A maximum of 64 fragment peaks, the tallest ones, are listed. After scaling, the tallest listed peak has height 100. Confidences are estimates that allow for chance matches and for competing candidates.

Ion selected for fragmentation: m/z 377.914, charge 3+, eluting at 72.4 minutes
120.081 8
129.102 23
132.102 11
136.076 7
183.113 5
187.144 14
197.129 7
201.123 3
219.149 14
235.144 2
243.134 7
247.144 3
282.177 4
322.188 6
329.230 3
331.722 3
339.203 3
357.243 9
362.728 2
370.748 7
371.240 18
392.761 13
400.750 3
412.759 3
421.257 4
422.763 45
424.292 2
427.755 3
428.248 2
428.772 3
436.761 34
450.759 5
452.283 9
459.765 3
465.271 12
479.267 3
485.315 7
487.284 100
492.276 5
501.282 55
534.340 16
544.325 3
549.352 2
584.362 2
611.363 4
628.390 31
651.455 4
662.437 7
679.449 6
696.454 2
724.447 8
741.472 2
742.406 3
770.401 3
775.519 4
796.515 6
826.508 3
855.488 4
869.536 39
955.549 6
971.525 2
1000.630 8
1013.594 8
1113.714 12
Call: EVKIKVFRL (confidence 99%)
Chemical formula: C54H94N14O12; Share of listed intensity explained: 12%; Bond coverage: 4 of 8; Protein: Inactive ubiquitin thioesterase OTULINL (OTULINL, Q9NUU6); Taxon: Homo sapiens; Neutral mass: 1130.720 Da
Assignments:
120.081 8 F immonium
129.102 23 n/a
132.102 11 y1
136.076 7 n/a
183.113 5 n/a
187.144 14 n/a
197.129 7 n/a
201.123 3 a2
219.149 14 n/a
235.144 2 n/a
243.134 7 n/a
247.144 3 n/a
282.177 4 n/a
322.188 6 n/a
329.230 3 n/a
331.722 3 y5 2+
339.203 3 b3-H2O
357.243 9 n/a
362.728 2 n/a
370.748 7 n/a
371.240 18 n/a
392.761 13 n/a
400.750 3 n/a
412.759 3 n/a
421.257 4 n/a
422.763 45 n/a
424.292 2 n/a
427.755 3 n/a
428.248 2 n/a
428.772 3 n/a
436.761 34 n/a
450.759 5 n/a
452.283 9 b4-H2O
459.765 3 n/a
465.271 12 n/a
479.267 3 n/a
485.315 7 n/a
487.284 100 n/a
492.276 5 n/a
501.282 55 n/a
534.340 16 y4
544.325 3 n/a
549.352 2 n/a
584.362 2 n/a
611.363 4 n/a
628.390 31 n/a
651.455 4 n/a
662.437 7 y5
679.449 6 b6-H2O
696.454 2 n/a
724.447 8 n/a
741.472 2 n/a
742.406 3 n/a
770.401 3 n/a
775.519 4 y6
796.515 6 n/a
826.508 3 n/a
855.488 4 n/a
869.536 39 n/a
955.549 6 n/a
971.525 2 n/a
1000.630 8 b8
1013.594 8 n/a
1113.714 12 n/a

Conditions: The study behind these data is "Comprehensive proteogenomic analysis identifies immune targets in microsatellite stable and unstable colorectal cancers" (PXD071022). Organism of origin: Homo sapiens. Conditions of this sample: material: primary tumor tissue (colon); clinical group: colorectal signet ring cell carcinoma; extract: HLA class I peptides (W6/32 immunoprecipitation). The experiment did not involve protease digestion of the sample. Mass spectrometer used: Orbitrap Ascend.